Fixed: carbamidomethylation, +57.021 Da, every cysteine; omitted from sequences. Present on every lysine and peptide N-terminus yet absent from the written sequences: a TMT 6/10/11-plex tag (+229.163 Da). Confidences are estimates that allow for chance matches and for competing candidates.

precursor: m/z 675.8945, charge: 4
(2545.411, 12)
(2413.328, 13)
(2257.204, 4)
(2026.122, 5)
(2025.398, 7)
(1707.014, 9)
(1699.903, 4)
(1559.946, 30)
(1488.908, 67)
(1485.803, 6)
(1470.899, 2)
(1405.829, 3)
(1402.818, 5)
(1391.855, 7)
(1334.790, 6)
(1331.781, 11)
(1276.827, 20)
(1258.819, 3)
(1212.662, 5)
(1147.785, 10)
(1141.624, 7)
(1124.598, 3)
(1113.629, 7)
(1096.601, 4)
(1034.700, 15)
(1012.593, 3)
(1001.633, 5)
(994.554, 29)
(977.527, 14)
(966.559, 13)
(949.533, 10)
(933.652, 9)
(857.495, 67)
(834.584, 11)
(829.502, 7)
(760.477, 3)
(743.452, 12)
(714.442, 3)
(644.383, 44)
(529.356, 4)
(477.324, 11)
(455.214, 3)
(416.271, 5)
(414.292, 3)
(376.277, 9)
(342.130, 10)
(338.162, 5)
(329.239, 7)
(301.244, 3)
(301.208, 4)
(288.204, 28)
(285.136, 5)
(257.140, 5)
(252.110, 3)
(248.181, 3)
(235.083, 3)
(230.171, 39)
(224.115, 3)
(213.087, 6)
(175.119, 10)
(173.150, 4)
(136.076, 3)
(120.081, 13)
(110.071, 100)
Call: VSLDVNHFAPDELTVKTK [0.99]
PTMs: only the fixed ones; Theoretical neutral mass: 2699.5467 Da; Mass error: +0.8 ppm; Explained intensity: 79%; Backbone bonds with an ion: 17 of 17; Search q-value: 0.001; Organism: Homo sapiens; Measured neutral mass: 2699.549 Da; Order taken from the database: none
Peak identities: 110.071: imm. H; 120.081: imm. F; 213.087: internal-PD; 224.115: internal-NH-CO; 230.171: intact tag; 252.110: internal-NH; 257.140: internal-HF-CO; 285.136: internal-HF; 301.244: a(1); 329.239: b(1); 342.130: internal-PDE; 376.277: y(1); 416.271: b(2); 455.214: internal-PDEL; 477.324: y(2); 529.356: b(3); 644.383: b(4); 743.452: b(5); 829.502: a(6); 834.584: y(3); 857.495: b(6); 933.652: y(4); 966.559: a(7); 977.527: b(7)-NH3; 994.554: b(7); 1034.700: y(5); 1113.629: a(8); 1124.598: b(8)-NH3; 1141.624: b(8); 1147.785: y(6); 1212.662: b(9); 1258.819: y(7)-H2O; 1276.827: y(7); 1391.855: y(8); 1470.899: y(9)-H2O; 1488.908: y(9); 1559.946: y(10); 1707.014: y(11)

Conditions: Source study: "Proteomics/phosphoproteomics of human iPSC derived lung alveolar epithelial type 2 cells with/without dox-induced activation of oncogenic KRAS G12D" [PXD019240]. The material is from Homo sapiens. Digestion of the proteins employed trypsin. Instrument used: Q Exactive HF-X. Fragment peaks have been charge-reduced to 1+ wherever their charge could be determined.